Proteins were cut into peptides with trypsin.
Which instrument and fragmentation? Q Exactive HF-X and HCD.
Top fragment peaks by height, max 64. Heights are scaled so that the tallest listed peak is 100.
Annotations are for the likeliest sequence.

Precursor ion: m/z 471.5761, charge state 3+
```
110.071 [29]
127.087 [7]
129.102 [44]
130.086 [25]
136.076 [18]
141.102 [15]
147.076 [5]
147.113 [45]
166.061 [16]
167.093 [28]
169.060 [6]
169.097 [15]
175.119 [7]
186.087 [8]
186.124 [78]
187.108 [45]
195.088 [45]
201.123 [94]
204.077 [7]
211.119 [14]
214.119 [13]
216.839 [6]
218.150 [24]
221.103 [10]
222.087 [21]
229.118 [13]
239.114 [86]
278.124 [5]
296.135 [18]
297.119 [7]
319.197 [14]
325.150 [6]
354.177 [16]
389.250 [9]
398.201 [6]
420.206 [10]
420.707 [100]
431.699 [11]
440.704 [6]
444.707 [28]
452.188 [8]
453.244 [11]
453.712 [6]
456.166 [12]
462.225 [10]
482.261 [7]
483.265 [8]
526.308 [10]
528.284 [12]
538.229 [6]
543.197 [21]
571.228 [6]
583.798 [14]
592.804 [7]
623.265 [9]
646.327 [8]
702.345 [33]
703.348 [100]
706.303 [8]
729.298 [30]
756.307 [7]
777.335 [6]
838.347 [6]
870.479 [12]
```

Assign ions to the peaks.
y1 = 147.113; y2 = 389.250; y3 = 526.308; y7 = 870.479; y9++ = 528.284; y10++ = 592.804; b2 = 229.118; y1-H2O = 129.102; y1-NH3 = 130.086; y10-H2O++ = 583.798; a2 = 201.123; imm. H = 110.071

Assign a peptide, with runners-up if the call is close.
DIEGQGSTVHK[+114.0429]K (prob. 0.99)

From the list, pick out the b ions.
b2.

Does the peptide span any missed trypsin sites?
Missed cleavages: none.

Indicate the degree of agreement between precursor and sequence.
m/z (calc) = 471.5758; error = +0.6 ppm.